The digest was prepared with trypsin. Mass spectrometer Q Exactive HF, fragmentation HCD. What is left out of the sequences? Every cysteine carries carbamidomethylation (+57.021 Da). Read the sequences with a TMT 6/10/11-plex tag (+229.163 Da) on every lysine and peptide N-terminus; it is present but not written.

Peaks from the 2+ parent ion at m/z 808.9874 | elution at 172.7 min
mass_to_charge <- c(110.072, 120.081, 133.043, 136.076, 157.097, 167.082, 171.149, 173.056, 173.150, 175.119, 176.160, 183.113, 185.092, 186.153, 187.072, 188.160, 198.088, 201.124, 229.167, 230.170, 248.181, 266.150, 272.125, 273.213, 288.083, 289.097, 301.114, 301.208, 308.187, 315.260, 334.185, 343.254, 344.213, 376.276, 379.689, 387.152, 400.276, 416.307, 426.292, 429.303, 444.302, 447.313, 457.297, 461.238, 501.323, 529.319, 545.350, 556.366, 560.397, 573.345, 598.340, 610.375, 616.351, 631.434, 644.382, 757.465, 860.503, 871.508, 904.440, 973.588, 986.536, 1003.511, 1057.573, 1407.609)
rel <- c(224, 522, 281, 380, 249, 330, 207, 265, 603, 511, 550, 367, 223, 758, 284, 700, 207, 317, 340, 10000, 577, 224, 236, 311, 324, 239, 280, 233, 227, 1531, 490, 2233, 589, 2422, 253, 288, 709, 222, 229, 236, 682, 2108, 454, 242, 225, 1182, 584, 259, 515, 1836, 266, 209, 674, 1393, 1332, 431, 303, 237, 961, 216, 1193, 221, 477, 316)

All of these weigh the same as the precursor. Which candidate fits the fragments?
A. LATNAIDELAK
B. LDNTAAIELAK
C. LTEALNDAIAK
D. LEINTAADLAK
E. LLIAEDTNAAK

C (LTEALNDAIAK).

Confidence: 99%
Fragment assignments: 230.170 is cleaved tag, 376.276 is y1, 343.254 is b1, 447.313 is y2, 573.345 is b3, 315.260 is a1, 631.434 is y4, 644.382 is b4, 986.536 is b7, 444.302 is b2, 545.350 is a3, 560.397 is y3, 1057.573 is b8, 757.465 is b5, 860.503 is y6, 301.114 is int(NDA), 871.508 is b6, 429.303 is y2-H2O, 426.292 is b2-H2O, 416.307 is a2, 973.588 is y7